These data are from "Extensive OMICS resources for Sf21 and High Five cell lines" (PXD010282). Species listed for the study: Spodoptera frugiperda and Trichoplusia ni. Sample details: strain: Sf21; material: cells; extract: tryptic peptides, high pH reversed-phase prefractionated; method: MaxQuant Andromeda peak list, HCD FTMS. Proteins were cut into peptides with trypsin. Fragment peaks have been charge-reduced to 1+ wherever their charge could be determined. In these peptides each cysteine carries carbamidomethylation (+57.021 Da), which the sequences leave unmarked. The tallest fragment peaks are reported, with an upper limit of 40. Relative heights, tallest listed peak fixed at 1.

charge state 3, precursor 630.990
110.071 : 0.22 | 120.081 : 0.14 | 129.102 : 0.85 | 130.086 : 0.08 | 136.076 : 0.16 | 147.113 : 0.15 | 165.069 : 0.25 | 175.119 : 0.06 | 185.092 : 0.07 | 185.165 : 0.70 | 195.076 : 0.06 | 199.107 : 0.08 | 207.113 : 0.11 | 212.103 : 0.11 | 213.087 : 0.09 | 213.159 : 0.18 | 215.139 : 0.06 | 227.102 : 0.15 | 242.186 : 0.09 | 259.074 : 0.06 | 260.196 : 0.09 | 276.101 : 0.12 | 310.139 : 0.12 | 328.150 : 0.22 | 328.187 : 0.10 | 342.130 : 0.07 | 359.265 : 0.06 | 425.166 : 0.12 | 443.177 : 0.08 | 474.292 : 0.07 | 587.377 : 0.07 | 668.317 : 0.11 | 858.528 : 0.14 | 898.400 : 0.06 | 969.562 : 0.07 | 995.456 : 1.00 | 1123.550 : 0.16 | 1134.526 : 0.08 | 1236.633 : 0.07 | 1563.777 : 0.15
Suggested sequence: LVDPETLKPTEFQW(diox)R
Est. probability: 85%
Runners-up: none in contention
PTMs: dioxidation on W14; Formula: C86H131N21O27; Monoisotopic mass: 1889.9523 Da; Intensity explained: 57%; Order taken from the database: L1-V2, P4-T6, T10-E11, F12-W14
Labelled peaks:
995.456 y(7)+
185.165 a(2)+
328.150 internal PET
213.159 b(2)+
1123.550 y(8)+
1563.777 y(12)+
227.102 internal PE
120.081 F immonium
310.139 internal PET-H2O
668.317 y(4)+
328.187 b(3)+
242.186 internal LK
213.087 internal DP
443.177 internal DPET
199.107 internal PT
185.092 internal DP-CO
342.130 internal DPE
1236.633 y(9)+
175.119 y(1)+
215.139 internal TL
898.400 y(6)+